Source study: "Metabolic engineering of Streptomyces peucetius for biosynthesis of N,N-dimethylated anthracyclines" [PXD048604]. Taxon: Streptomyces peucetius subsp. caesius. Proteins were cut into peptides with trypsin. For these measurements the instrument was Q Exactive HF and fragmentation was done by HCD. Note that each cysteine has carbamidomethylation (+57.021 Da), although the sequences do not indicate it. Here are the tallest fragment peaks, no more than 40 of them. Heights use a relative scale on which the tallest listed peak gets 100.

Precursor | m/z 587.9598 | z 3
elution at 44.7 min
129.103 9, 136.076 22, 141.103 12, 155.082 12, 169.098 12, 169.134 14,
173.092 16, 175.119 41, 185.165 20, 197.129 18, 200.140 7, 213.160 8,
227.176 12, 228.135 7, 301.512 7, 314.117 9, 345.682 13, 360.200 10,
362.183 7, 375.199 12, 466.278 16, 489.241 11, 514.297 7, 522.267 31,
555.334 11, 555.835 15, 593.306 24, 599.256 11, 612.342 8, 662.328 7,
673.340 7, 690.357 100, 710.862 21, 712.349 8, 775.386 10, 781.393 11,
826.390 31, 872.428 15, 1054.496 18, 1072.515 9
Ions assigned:
175.119,y1
375.199,y3
522.267,y4
593.306,y5
690.357,y6
345.682,y6^2+
781.393,y13^2+
1072.515,b9
314.117,b3-H2O
599.256,b5-H2O
712.349,b6-H2O
826.390,b7-H2O
1054.496,b9-H2O
173.092,a2
141.103,internal PA-CO
169.098,internal PA
200.140,internal LN-CO
228.135,internal LN
Putative IDs: {"EAMERLNIDPAFAER": "probable, 90%"}
Chemical formula: C75H120N22O25S
Monoisotopic mass: 1760.8516 Da
Precursor error: +3.4 ppm
Bond coverage: 6 of 14
Measured neutral mass: 1760.858 Da
Residues the ladder does not order: E1-A2, M3-D9, A13-E14